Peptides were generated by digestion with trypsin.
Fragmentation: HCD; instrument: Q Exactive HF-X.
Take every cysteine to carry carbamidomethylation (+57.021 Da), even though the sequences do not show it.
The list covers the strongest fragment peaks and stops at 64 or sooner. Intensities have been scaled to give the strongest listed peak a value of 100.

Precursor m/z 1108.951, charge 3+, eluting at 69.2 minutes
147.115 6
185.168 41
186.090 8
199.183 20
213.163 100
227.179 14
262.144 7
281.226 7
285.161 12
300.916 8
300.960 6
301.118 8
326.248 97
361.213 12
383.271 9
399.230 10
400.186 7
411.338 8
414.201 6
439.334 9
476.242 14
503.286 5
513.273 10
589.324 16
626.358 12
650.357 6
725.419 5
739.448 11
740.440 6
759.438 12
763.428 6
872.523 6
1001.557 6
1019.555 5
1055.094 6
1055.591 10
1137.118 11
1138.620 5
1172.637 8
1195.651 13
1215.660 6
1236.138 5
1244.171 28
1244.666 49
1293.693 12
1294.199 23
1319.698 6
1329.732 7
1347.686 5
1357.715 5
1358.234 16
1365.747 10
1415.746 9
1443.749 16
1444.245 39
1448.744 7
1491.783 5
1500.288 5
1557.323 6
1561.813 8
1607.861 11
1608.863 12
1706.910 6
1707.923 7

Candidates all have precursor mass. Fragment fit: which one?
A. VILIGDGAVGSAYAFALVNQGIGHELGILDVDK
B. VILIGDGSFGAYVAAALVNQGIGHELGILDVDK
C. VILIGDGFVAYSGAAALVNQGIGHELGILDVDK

Candidate A: VILIGDGAVGSAYAFALVNQGIGHELGILDVDK. How many b and y ions match? 24 for A, 19 for B and 19 for C.

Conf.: 99%
Interpreted peaks:
147.12: y1 +K
262.14: y2 +D
361.21: y3 +V
476.24: y4 +D
589.32: y5 +L
759.44: y7 +GI
872.52: y8 +L
1001.56: y9 +E
1138.62: y10 +H
1195.65: y11 +G
1365.75: y13 +GI
1607.86: y15 +NQ
1706.91: y16 +V
1019.56: y19(2+) +FAL
1055.09: y20(2+) +A
1215.66: y23(2+) +SAY
1244.17: y24(2+) +G
1293.69: y25(2+) +V
1357.72: y27(2+) +GA
1443.75: y29(2+) +GD
1500.29: y30(2+) +I
213.16: b2 +VI
326.25: b3 +L
439.33: b4 +I
739.45: b8
1491.78: y30-NH3(2+)
185.17: a2
411.34: a4
186.09: int. QG
199.18: int. IL-CO
227.18: int. IL
285.16: int. GAVG
301.12: int. GDGA
399.23: int. LIGD
1055.59: y20(2+) M+1
1244.67: y24(2+) M+1
1294.20: y25(2+) M+1
1444.25: y29(2+) M+1
1608.86: y15 M+1
1707.92: y16 M+1